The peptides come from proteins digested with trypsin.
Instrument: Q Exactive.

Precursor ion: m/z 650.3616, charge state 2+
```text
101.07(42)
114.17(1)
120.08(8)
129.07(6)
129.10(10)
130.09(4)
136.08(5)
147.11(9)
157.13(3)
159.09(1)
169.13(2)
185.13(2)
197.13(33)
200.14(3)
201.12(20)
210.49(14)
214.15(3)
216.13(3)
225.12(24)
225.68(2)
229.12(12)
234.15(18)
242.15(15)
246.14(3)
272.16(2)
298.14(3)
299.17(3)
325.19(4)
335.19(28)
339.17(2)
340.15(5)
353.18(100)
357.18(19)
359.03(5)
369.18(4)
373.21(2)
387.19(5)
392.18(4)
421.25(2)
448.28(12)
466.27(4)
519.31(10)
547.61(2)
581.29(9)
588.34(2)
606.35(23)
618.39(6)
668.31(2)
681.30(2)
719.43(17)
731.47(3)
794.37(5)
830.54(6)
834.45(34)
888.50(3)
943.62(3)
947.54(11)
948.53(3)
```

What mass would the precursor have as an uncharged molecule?
M = (m/z − 1.00728) × 2 = 1298.709 Da.

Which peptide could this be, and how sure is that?
[Gln->pyro-Glu]-QLQLDLSALTSK [99%]

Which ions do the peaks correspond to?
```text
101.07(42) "imm(Q)"
114.17(1) "n/a"
120.08(8) "n/a"
129.07(6) "n/a"
129.10(10) "y1-H2O"
130.09(4) "y1-NH3"
136.08(5) "n/a"
147.11(9) "y1"
157.13(3) "internal AL-CO"
159.09(1) "n/a"
169.13(2) "n/a"
185.13(2) "internal AL"
197.13(33) "a2"
200.14(3) "n/a"
201.12(20) "internal LS"
210.49(14) "n/a"
214.15(3) "internal LQ-CO"
216.13(3) "y2-H2O"
225.12(24) "b2"
225.68(2) "n/a"
229.12(12) "internal LD"
234.15(18) "y2"
242.15(15) "internal LQ"
246.14(3) "n/a"
272.16(2) "internal LSA"
298.14(3) "n/a"
299.17(3) "n/a"
325.19(4) "a3"
335.19(28) "y3"
339.17(2) "n/a"
340.15(5) "n/a"
353.18(100) "b3"
357.18(19) "internal QLD"
359.03(5) "n/a"
369.18(4) "n/a"
373.21(2) "internal SALT"
387.19(5) "internal DLSA"
392.18(4) "n/a"
421.25(2) "n/a"
448.28(12) "y4"
466.27(4) "b4"
519.31(10) "y5"
547.61(2) "n/a"
581.29(9) "b5"
588.34(2) "y6-H2O"
606.35(23) "y6"
618.39(6) "n/a"
668.31(2) "n/a"
681.30(2) "n/a"
719.43(17) "y7"
731.47(3) "n/a"
794.37(5) "n/a"
830.54(6) "n/a"
834.45(34) "y8"
888.50(3) "n/a"
943.62(3) "n/a"
947.54(11) "y9"
948.53(3) "n/a"
```

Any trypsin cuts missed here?
Zero.

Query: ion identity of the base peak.
m/z 353.18 represents b3, namely the first 3 residues (QLQ), charge 1+.

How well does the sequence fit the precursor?
Theoretical m/z 650.3614; mass error +0.4 ppm.